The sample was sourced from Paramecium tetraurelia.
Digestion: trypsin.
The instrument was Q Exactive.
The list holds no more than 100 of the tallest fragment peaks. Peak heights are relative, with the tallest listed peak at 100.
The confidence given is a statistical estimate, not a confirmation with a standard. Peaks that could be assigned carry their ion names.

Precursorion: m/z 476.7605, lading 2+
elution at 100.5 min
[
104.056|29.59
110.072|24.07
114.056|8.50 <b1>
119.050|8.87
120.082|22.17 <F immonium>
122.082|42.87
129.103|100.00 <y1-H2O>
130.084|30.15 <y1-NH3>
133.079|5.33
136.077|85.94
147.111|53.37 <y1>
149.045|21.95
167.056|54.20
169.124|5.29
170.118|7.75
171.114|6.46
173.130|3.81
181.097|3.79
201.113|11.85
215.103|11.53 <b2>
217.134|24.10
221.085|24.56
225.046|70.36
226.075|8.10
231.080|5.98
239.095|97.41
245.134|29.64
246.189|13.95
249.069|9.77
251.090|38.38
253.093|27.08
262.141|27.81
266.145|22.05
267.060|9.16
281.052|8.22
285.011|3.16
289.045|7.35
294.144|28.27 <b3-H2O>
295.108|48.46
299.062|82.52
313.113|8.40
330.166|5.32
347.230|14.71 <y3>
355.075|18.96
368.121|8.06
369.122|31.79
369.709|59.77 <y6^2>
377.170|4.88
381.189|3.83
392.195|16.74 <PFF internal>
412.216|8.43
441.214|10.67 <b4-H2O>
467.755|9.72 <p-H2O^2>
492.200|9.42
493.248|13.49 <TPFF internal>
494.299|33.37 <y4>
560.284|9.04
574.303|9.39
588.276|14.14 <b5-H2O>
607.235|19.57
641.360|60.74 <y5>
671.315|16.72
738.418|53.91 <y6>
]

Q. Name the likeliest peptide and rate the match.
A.
1. (ac)-ATPFFTVK (almost certain, 99%)